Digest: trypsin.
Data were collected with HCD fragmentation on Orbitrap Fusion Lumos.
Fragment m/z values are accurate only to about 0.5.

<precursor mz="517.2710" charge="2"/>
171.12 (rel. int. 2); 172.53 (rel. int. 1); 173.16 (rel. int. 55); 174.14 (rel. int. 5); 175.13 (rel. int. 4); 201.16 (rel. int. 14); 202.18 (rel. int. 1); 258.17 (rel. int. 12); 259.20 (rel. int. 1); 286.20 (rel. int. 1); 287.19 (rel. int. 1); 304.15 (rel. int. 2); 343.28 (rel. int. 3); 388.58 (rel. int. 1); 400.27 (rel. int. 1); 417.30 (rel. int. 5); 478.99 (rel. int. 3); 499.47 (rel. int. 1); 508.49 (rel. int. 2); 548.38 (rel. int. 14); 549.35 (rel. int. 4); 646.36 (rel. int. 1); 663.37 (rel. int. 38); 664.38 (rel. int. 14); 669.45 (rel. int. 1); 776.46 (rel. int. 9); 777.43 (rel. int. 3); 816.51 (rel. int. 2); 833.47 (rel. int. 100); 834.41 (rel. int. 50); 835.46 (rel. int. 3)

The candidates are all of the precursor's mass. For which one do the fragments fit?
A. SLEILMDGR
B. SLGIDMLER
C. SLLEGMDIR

B, SLGIDMLER.

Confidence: high, 99%
Peak labels: 173.16 (a2) | 175.13 (y1) | 201.16 (b2) | 258.17 (b3) | 343.28 (a4) | 417.30 (y3) | 508.49 (precursor-18^2+) | 548.38 (y4) | 549.35 (y4 iso1) | 663.37 (y5) | 664.38 (y5 iso1) | 776.46 (y6) | 777.43 (y6 iso1) | 816.51 (y7-17) | 833.47 (y7) | 834.41 (y7 iso1)